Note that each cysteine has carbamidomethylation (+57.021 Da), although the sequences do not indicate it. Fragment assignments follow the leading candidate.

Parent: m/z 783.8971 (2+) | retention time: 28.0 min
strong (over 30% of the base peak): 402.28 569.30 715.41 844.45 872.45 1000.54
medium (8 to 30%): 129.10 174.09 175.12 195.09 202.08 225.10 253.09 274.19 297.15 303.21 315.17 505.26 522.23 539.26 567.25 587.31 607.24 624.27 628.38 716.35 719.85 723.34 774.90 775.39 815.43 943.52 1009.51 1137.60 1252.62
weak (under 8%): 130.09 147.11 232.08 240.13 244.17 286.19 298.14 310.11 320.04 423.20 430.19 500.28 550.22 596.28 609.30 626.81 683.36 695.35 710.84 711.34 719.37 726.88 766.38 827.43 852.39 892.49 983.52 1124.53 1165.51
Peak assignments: {"y1": 147.11, "y2": 303.21, "y3": 402.28, "y5": 628.38, "y6": 715.41, "y7": 844.45, "y8": 943.52, "y9": 1000.54, "y10": 1137.60, "y10^2+": 569.30, "y11": 1252.62, "y11^2+": 626.81, "y12^2+": 683.36, "y13^2+": 726.88, "b2": 202.08, "b3": 315.17, "b4": 430.19, "b5": 567.25, "b6": 624.27, "b7": 723.34, "b8": 852.39, "b11": 1165.51, "b13^2+": 710.84, "y1-H2O": 129.10, "y1-NH3": 130.09, "y2-NH3": 286.19, "y7-NH3": 827.43, "y9-NH3": 983.52, "b3-H2O": 297.15, "b3-NH3": 298.14, "b5-NH3": 550.22, "b6-NH3": 607.24, "a2": 174.09, "a5": 539.26, "a6": 596.28, "a7": 695.35, "p-H2O^2+": 774.90, "p-NH3^2+": 775.39, "internal HG": 195.09, "internal DH-CO": 225.10, "internal DH": 253.09, "internal DHG": 310.11, "internal LDHG": 423.20, "b13^2+ M+1": 711.34}
Call: NSLDHGVESPEVRK, confident, 99%
PTMs: none; Precursor error: -0.1 ppm; Explained intensity: 77%; Bonds covered: 12 of 13; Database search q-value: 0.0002; Source protein: Chemotaxis protein CheA (cheA, F7IW68); Location: 520-533; Species: Treponema denticola; Precursor neutral mass: 1565.780 Da; Order not shown by the fragments: P10-E11

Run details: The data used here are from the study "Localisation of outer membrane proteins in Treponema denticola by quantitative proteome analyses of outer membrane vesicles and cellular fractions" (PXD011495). This sample is of Treponema denticola ATCC 35405 origin. Recorded for this sample: strain: ATCC 35405. Digested with trypsin. Mass spectrometer: Q Exactive.